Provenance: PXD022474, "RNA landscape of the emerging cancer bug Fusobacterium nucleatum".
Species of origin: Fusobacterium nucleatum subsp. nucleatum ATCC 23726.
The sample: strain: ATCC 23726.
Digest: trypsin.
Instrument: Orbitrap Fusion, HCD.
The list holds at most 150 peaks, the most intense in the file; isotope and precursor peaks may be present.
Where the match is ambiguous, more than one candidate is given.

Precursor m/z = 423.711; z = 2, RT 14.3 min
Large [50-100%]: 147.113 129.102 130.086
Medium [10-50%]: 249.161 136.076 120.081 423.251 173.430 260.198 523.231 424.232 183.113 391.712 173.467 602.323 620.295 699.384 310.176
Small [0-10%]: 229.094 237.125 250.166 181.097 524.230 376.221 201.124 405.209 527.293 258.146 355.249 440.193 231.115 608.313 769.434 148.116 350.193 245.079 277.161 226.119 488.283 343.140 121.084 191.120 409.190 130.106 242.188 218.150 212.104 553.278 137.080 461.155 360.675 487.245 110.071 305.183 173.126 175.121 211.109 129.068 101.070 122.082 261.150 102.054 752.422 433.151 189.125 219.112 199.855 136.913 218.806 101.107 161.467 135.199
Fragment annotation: 147.113 (y1), 260.198 (y2), 488.283 (y4), 602.323 (y5), 699.384 (y6), 350.193 (y6^2), 129.102 (y1-H2O), 130.086 (y1-NH3), 242.188 (y2-H2O), 181.097 (b2-CH4SO), 391.712 (precursor-CH4SO^2), 553.278 (int(PNNNI)), 101.107 (Imm-K), 130.106 (y1-H2O M+1), 148.116 (y1 M+1)
Leading candidate: M(+15.99)PNNNIK (near certain, 98%)
Formula: C34H59N11O12S
Matched intensity: 39%
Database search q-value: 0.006
Measured neutral mass: 845.407 Da